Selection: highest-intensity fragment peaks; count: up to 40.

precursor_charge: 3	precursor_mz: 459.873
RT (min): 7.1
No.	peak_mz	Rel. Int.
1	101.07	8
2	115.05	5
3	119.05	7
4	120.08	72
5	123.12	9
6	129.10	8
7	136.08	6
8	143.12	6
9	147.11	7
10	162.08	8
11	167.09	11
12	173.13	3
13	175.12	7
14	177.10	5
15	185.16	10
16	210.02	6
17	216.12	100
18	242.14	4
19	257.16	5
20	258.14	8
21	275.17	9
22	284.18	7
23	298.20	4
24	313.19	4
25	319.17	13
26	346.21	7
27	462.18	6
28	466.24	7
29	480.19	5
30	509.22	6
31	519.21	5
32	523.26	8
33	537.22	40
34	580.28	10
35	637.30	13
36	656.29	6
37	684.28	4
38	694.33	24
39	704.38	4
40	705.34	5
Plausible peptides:
1. (cam)-HGGGGGGFGGGGFGSR: 0.60
2. H(cam)GGGGGGFGGGGFGSR: 0.10
Neutral mass: 1376.597 Da
Fragment matches (first sequence): internal-GG = 115.05, imm. F = 120.08, a1 = 167.09, y1 = 175.12, y3 = 319.17, b6-H2O = 462.18, y4 = 466.24, b6 = 480.19, a7 = 509.22, b7-H2O = 519.21, y5 = 523.26, b7 = 537.22, y6 = 580.28, y7 = 637.30, a8 = 656.29, b8 = 684.28, y8 = 694.33

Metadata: The study covers Dictyostelium discoideum and Salmonella enterica subsp. enterica serovar Typhimurium str. 14028S. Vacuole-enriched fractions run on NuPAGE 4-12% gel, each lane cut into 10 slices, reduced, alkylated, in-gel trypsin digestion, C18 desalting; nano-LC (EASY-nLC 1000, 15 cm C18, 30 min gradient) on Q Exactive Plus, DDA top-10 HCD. Sample conditions: fraction: gel slice 1. The enzyme used for digestion was trypsin. Precursor fragmentation: HCD.